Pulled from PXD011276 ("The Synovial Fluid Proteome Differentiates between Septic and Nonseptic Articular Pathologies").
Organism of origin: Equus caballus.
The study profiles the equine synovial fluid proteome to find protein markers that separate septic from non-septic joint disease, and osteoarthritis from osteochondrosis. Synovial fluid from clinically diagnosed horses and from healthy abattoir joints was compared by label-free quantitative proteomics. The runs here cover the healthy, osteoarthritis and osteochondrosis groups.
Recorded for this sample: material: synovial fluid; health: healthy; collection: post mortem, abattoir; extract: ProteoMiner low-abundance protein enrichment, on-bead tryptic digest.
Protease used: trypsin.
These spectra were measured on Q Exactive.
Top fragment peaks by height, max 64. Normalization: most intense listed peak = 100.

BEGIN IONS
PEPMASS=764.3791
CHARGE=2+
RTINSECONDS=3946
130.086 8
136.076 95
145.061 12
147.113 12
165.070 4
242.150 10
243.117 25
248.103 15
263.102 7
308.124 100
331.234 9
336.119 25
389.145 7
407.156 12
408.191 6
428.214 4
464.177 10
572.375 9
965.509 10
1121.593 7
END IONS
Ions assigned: 147.113: y1 +K, 331.234: y3 +AL, 572.375: y6 +AGL, 965.509: y9 +FMD, 1121.593: y11 +GV, 336.119: b2 +(cam)-DY, 407.156: b3 +A, 464.177: b4 +G, 130.086: y1-NH3, 389.145: b3-H2O, 145.061: a1, 308.124: a2, 242.150: internal-AGL, 136.076: Y immonium
Top hit: (cam)-DYAGVFMDAGLALK
Conf.: 65%
Next best: D(cam)YAGVFMDAGLALK, 5%; other, 30%
The peaks do not settle the modification site.
Neutral mass: 1526.744 Da